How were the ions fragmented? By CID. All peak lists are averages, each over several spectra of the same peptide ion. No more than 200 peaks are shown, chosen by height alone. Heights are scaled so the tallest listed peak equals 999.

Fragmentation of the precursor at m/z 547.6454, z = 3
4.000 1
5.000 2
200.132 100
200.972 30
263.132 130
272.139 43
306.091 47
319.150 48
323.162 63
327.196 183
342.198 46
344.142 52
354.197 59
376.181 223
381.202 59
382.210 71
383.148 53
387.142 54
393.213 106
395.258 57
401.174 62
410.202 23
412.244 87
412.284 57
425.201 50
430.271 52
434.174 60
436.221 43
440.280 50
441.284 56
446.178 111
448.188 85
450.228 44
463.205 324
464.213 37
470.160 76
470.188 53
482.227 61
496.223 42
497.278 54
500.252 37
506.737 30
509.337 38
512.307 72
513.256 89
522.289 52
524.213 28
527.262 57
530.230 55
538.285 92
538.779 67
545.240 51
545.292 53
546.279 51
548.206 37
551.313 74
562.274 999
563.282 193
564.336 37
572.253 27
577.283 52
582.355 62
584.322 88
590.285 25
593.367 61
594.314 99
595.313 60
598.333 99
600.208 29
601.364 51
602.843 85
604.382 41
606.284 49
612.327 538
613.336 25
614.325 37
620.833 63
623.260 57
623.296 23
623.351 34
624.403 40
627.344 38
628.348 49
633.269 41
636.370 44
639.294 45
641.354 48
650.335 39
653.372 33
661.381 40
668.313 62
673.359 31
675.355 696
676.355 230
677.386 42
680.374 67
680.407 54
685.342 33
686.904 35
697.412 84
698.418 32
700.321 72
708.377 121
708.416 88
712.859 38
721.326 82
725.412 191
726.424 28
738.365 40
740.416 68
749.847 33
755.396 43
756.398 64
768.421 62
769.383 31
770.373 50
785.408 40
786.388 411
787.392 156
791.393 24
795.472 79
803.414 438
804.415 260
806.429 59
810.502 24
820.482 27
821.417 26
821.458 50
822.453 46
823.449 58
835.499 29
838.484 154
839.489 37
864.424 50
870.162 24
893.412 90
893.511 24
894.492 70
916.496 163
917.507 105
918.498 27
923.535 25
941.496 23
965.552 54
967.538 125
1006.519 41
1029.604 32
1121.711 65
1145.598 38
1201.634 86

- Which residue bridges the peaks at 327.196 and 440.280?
  The separation is 113.084, consistent with leucine or isoleucine (L/I) at residue mass 113.084.

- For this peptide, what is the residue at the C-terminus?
  Lysine [K].

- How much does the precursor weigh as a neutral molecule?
  The neutral mass is 1639.914 Da, from (m/z − 1.00728) × 3.

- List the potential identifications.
  IVNIGDLLQLVSNDK [99%]

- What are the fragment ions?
  - 376.181: y3
- 463.205: y4
- 562.274: y5
- 675.355: y6
- 803.414: y7
- 916.496: y8
- 1029.604: y9
- 1201.634: y11
- 327.196: b3
- 440.280: b4
- 612.327: b6
- 725.412: b7
- 838.484: b8
- 446.178: y4-NH3
- 545.240: y5-NH3
- 785.408: y7-H2O
- 786.388: y7-NH3
- 393.213: y7-H2O 2+
- 450.228: y8-NH3 2+
- 755.396: y14-H2O 2+
- 594.314: b6-H2O
- 708.377: b7-NH3
- 820.482: b8-H2O
- 821.458: b8-NH3
- 412.284: a4
- 697.412: a7
- 810.502: a8
- 342.198: int DLL
- 464.213: y4 isotope
- 563.282: y5 isotope
- 595.313: b6-H2O isotope
- 613.336: b6 isotope
- 676.355: y6 isotope
- 698.418: a7 isotope
- 726.424: b7 isotope
- 787.392: y7-NH3 isotope
- 804.415: y7 isotope
- 822.453: b8-NH3 isotope
- 839.489: b8 isotope
- 917.507: y8 isotope
- 918.498: y8 2nd isotope

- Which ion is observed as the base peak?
  Assignment for m/z 562.274: y5, i.e. the last 5 residues (VSNDK), charge 1+.